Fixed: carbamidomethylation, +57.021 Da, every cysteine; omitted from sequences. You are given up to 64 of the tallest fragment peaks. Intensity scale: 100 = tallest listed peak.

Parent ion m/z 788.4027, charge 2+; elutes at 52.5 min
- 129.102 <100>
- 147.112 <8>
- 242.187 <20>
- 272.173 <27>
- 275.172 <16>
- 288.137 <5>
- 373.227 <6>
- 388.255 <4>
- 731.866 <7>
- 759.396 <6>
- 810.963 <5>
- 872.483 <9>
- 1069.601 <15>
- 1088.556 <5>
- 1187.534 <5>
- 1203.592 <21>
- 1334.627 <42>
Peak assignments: 147.11: y1 +K, 275.17: y3 +GA, 388.26: y4 +I, 759.40: y7 +ENQ, 872.48: y8 +L, 1088.56: y10 +SE, 1203.59: y11 +D, 1334.63: y12 +M, 731.87: y13²⁺ +K, 242.19: b2 +LK, 373.23: b3 +M, 129.10: y1-H2O
Shortlist:
1. LKMDSELENQIGAK: 0.99
PTMs: none
Cleavages seen: 9 of 13
Protein match: Formate dehydrogenase, mitochondrial (fdh, Q5NE18)
Residues: 226-239
Species: Solanum lycopersicum
Order not shown by the fragments: S5-E6, E8-Q10, G12-A13

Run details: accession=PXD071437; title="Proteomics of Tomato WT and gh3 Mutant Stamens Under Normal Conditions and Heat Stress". Organism(s): Solanum lycopersicum. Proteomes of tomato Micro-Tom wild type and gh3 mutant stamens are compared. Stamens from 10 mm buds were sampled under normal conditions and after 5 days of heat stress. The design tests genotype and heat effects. Sample details: strain: Micro-Tom; material: stamens from 10 mm floral buds. Protease for the digest: trypsin. What were the spectra measured on? Q Exactive.